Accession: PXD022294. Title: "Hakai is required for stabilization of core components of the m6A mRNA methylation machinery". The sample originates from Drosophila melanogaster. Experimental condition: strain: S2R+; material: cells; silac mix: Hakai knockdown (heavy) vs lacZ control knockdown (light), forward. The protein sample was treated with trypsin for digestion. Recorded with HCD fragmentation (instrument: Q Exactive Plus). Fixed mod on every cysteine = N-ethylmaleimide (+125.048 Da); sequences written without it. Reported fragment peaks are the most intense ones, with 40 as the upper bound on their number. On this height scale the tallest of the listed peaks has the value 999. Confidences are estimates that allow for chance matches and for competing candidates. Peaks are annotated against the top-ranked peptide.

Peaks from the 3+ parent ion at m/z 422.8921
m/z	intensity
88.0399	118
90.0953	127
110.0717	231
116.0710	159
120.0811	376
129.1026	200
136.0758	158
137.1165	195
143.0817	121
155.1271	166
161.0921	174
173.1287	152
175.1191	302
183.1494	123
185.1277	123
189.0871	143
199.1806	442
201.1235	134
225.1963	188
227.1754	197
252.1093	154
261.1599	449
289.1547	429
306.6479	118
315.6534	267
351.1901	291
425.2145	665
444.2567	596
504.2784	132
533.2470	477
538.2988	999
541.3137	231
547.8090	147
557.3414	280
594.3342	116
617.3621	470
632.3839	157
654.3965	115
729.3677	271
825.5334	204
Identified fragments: 175.1191 [y1], 425.2145 [y3], 538.2988 [y4], 547.8090 [y9^2], 533.2470 [b5], 315.6534 [b6^2], 729.3677 [b7], 306.6479 [b6-H2O^2], 88.0399 [a1], 120.0811 [imm(F)], 136.0758 [imm(Y)]
Best hit: DGGRFPVLSYR
Assignment confidence: near certain, 99%
Other contenders: nothing close
Modified residues: none
Chemical formula: C57H87N17O16
Theoretical neutral mass: 1265.6517 Da
Share of listed intensity explained: 37%
Bonds covered: 6 of 10
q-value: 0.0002
Organism: Drosophila melanogaster
Order not shown by the fragments: D1-G2, G3-F5, S9-Y10